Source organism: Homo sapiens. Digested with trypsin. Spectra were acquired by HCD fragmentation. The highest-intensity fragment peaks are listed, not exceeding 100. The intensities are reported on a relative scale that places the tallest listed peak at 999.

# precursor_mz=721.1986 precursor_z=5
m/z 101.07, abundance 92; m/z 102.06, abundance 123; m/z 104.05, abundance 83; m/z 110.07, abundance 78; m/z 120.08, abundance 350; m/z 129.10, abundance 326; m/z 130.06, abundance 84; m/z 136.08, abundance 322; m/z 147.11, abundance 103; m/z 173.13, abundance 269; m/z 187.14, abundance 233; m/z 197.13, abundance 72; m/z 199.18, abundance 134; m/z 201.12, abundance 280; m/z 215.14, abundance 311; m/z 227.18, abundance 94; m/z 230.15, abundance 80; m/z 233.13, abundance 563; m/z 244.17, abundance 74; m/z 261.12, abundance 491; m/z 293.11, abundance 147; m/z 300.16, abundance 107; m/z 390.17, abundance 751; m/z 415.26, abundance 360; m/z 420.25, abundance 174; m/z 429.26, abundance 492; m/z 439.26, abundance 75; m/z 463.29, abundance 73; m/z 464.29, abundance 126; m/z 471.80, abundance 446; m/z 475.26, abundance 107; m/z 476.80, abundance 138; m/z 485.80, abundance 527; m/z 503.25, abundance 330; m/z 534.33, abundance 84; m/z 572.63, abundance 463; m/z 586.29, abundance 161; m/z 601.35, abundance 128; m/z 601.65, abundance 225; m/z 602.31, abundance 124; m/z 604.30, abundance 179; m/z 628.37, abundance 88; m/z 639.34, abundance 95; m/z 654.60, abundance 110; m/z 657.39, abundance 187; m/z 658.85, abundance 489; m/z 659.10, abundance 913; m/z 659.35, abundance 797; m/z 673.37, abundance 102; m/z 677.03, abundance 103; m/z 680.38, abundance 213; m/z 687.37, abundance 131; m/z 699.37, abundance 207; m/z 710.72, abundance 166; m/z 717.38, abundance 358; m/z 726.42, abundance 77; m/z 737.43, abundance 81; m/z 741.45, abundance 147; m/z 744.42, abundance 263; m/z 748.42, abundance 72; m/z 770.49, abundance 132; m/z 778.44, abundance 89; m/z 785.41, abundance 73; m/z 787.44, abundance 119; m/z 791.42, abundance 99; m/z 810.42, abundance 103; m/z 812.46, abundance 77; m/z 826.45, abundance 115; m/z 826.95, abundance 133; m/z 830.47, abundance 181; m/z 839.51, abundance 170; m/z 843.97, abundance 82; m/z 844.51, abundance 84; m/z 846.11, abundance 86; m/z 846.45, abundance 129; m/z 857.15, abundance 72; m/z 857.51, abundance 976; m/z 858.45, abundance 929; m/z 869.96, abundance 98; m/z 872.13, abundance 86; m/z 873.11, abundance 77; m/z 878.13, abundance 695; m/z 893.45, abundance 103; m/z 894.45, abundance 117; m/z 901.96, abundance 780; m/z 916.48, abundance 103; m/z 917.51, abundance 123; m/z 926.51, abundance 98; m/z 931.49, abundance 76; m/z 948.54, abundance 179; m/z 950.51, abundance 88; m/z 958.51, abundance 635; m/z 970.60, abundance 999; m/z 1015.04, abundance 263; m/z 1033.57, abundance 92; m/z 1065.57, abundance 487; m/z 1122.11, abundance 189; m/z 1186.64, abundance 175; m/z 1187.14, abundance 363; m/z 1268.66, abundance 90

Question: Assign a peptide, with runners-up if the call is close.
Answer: TKKGELSIIPYEITLLSPC[Carbamidomethyl]LHM[Oxidation]LPHLHFGLK (confidence 0.99)

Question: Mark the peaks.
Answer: b9 (970.60), b8 (857.51), y14^2 (858.45), y15^2 (901.96), int PYE (390.17), y22^3 (878.13), y16^2 (958.51), int PY-28 (233.13), b9^2 (485.80), b8^2 (429.26), int PY (261.12), y18^2 (1065.57), y14^3 (572.63), y20^2 isotope (1187.14), int PYEITL (717.38), imm. F (120.08), int IPYE (503.25), y1-18 (129.10), imm. Y (136.08), int IT (215.14), y5^3 (201.12), b7 (744.42), y17^2 (1015.04), int IT-28 (187.14), y15^3 (601.65), b12^2 (680.38), y19^2 (1122.11), b6 (657.39), int PYEIT (604.30), y8 (948.54), y20^2 (1186.64), b8-18^2 (420.25), b8-18 (839.51), y18^3 (710.72), int YE (293.11), b9-18^2 (476.80), int II-28 (199.18), y14-64^2 isotope (826.95), y5 (601.35), y4 (464.29), imm. E (102.06), b14^2 (787.44), y14-64^2 (826.45), int GEL (300.16), y1 (147.11), y17^3 (677.03), y15-17^2 (893.45), y11^2 (673.37), y20^3 (791.42), y16-64^2 (926.51), y15-64^2 (869.96), y16^3 (639.34), int II (227.18), y18-64^2 (1033.57), b14-18^2 (778.44), b10^2 (534.33), imm. M (104.05), b2 (230.15), imm. H (110.07), b7-18 (726.42), int IT-18 (197.13), y19^3 (748.42)

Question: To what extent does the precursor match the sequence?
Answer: The error is 0.0 ppm, given a calculated m/z of 721.1986.

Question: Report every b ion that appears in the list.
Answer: b2, b6, b7, b8, b9, b10, b12 and b14.